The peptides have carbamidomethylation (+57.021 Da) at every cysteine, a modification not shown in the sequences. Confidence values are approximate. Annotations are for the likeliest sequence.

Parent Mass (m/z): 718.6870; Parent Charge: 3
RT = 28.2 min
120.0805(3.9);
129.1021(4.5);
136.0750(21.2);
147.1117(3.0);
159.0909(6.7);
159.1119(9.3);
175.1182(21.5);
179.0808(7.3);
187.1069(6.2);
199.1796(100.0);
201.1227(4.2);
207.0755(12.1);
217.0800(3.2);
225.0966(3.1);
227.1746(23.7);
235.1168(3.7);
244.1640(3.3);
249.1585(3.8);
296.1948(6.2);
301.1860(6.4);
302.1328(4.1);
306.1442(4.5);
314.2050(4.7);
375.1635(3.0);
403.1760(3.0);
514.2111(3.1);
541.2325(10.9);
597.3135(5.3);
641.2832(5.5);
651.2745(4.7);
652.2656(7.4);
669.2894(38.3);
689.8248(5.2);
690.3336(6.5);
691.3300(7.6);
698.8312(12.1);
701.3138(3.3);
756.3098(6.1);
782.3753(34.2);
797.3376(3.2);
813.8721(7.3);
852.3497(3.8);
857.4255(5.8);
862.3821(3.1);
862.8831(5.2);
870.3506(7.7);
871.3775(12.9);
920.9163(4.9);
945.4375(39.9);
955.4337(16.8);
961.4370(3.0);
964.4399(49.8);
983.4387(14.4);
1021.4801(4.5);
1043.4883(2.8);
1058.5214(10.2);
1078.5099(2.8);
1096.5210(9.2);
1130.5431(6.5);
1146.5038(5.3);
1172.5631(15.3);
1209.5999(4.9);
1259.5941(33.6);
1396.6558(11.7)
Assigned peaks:
136.0750,Imm-Y
159.1119,int. SV-CO
175.1182,y1
187.1069,int. SV
199.1796,a2
201.1227,int. IS
217.0800,int. DT
225.0966,int. HS
227.1746,b2
296.1948,b3-H2O
302.1328,int. SVD
314.2050,b3
541.2325,y5
651.2745,y6-H2O
652.2656,y6-NH3
669.2894,y6
689.8248,y12-H2O++
698.8312,y12++
782.3753,y7
813.8721,y14++
862.3821,y15-H2O++
862.8831,y15-NH3++
871.3775,y15++
920.9163,y16++
945.4375,y8
955.4337,y17-H2O++
964.4399,y17++
1058.5214,y9
1078.5099,b10-H2O
1096.5210,b10
1172.5631,y10
1209.5999,b11
1259.5941,y11
1396.6558,y12
Putative peptide: LISVDTEHSNIYLQN[-17.0265]GPDR [65%]
Precursor neutral mass: 2153.039 Da

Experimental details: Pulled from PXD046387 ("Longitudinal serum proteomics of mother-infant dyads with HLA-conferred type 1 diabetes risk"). Sample source (organism): Homo sapiens. The sample: material: serum; clinical group: HLA-conferred type 1 diabetes risk; time: time of delivery. The peptides come from proteins digested with trypsin. Spectra from Q Exactive HF, fragmentation method HCD.